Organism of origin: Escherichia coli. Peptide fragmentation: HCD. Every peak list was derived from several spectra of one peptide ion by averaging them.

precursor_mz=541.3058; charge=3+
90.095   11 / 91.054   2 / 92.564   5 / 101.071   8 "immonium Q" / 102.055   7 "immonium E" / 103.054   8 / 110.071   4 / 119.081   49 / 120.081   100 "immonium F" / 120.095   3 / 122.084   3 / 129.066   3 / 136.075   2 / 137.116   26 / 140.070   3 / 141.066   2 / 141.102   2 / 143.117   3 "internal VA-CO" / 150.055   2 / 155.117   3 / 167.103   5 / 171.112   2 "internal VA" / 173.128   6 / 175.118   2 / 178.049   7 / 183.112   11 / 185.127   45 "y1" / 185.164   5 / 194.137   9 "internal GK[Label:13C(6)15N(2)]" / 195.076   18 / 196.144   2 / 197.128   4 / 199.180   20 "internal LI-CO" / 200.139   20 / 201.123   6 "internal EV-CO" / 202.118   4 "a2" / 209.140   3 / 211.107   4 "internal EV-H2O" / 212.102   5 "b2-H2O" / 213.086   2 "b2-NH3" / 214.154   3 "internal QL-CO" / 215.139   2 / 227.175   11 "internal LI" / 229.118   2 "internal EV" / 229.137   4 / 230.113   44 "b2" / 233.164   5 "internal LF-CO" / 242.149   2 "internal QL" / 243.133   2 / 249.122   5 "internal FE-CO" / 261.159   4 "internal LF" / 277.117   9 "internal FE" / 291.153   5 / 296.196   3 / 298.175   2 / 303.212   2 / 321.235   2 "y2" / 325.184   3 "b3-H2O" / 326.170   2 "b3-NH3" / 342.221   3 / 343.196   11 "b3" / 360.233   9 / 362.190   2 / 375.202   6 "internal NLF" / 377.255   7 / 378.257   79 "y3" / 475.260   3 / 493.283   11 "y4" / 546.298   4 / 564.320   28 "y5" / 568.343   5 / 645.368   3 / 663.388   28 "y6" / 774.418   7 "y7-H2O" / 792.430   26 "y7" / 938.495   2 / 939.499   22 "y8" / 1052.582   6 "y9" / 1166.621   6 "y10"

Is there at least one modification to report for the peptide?
Yes. Mods: a heavy SILAC label on K13 and a heavy SILAC label on R14.

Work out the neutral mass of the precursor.
Applying (m/z − 1.00728) × 3 yields 1620.896 Da.

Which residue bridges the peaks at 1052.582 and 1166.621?
The difference is 114.039, which corresponds to asparagine (N), residue mass 114.043.

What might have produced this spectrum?
TQLINLFEVADGK[Label:13C(6)15N(2)]R[Label:13C(6)15N(4)] - 99%

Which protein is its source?
Probable GTP-binding protein EngB (engB, P0A6P7), residues 62 to 75.

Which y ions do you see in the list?
y1, y2, y3, y4, y5, y6, y7, y8, y9 and y10.

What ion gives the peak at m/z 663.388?
The identity of the m/z 663.388 peak is y6: the last 6 residues (VADGKR), charge 1+.

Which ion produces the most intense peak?
m/z 120.081 = immonium F; the immonium ion of phenylalanine.